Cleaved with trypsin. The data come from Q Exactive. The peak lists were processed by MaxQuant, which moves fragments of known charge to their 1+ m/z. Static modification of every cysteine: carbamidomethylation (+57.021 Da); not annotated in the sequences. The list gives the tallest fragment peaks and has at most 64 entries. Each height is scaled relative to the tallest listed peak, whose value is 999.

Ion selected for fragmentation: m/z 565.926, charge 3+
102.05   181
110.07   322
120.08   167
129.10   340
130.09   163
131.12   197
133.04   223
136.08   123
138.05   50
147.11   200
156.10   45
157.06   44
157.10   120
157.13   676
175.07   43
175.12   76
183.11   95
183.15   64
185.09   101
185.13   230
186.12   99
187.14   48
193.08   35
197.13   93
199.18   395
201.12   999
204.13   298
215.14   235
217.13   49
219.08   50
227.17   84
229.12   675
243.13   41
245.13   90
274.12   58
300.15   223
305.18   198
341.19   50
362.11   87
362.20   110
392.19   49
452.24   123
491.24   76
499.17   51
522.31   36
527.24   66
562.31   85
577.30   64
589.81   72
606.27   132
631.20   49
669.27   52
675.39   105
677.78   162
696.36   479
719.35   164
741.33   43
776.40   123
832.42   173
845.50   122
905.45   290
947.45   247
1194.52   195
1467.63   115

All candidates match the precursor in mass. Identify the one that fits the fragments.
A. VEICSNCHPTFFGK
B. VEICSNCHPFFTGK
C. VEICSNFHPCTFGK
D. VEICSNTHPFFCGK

The answer is B. Per candidate, the matched b and y ions number 7 for A, 9 for B, 7 for C and 6 for D.

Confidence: 0.99
Matched peaks:
a2: 201.12
b2: 229.12
y6: 696.36
y1-H2O: 129.10
H immonium: 110.07
y2: 204.13
C(cam) immonium: 133.04
y1: 147.11
y3: 305.18
y10: 1194.52
E immonium: 102.05
F immonium: 120.08
y1-NH3: 130.09
y11++: 677.78
y4: 452.24
y12: 1467.63
y2-H2O: 186.12
int CSN: 362.11
y11-NH3++: 669.27
int SNCH: 499.17